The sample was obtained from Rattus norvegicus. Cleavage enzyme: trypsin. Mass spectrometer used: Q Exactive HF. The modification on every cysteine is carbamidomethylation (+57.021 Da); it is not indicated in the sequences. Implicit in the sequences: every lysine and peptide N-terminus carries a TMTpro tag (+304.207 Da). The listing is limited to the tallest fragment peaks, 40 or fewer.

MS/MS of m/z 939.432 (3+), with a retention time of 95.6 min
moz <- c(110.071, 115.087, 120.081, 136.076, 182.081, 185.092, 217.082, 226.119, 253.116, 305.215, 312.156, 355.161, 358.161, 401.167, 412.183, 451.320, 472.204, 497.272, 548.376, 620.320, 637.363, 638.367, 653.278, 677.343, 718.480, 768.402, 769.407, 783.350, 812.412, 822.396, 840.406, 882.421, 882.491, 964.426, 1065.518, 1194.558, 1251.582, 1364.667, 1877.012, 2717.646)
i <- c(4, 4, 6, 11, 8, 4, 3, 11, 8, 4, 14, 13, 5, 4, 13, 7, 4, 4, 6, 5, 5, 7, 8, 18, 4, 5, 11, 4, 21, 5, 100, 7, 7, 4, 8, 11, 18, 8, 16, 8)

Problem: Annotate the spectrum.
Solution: y1 +Y = 182.081, y2 +A = 253.116, y6 = 653.278, y9 +PVD = 964.426, b3 +GEE = 620.320, b4 +G = 677.343, b5 +Y = 840.406, b7 +PQ = 1065.518, b8 +E = 1194.558, b9 +G = 1251.582, b10 +I = 1364.667, b5-H2O = 822.396, a5 = 812.412, internal PS = 185.092, internal SE = 217.082, internal PQ = 226.119, internal PVD = 312.156, internal PQE = 355.161, internal LED = 358.161, internal PSSE = 401.167, internal PQEG = 412.183, internal PSSEA = 472.204, immonium Y = 136.076, cleaved tag = 305.215

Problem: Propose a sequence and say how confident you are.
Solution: {"GEEGYPQEGILEDMPVDPSSEAY": "99%"}